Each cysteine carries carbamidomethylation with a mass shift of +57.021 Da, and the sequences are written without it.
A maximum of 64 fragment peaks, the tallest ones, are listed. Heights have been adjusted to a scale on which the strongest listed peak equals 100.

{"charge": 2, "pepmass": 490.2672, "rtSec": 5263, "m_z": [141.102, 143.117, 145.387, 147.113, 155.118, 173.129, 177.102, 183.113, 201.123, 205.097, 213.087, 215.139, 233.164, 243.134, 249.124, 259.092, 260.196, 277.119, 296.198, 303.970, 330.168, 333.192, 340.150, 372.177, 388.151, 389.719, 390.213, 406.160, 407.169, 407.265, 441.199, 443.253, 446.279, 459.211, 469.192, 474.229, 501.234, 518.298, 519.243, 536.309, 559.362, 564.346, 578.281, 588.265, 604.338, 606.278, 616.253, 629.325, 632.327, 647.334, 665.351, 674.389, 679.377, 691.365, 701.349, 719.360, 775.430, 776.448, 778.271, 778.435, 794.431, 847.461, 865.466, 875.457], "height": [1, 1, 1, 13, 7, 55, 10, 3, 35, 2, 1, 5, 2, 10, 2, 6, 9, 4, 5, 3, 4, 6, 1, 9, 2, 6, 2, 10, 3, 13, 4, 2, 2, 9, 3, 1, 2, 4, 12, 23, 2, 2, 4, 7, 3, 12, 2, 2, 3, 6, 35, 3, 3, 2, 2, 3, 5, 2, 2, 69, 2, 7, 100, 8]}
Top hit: GFTDLIWK (very likely)
PTMs: none
Chemical formula: C48H70N10O12
Calculated monoisotopic mass: 978.5175 Da
Share of listed intensity explained: 9%
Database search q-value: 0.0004
Source protein: ARFGEF family member 3 (ARFGEF3, E1BPS4)
Position in protein: 251-258
Organism: Bos taurus
Precursor neutral mass: 978.520 Da
Ions assigned: 147.113 -> y1, 333.192 -> y2, 446.279 -> y3, 559.362 -> y4, 674.389 -> y5, 775.430 -> y6, 205.097 -> b2, 647.334 -> b6, 629.325 -> b6-18, 177.102 -> a2

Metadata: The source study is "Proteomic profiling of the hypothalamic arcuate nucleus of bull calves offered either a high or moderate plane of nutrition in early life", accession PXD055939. Sample species: Bos taurus. The sample: material: hypothalamic arcuate nucleus. The protease used was trypsin. Measured on Q Exactive HF (HCD).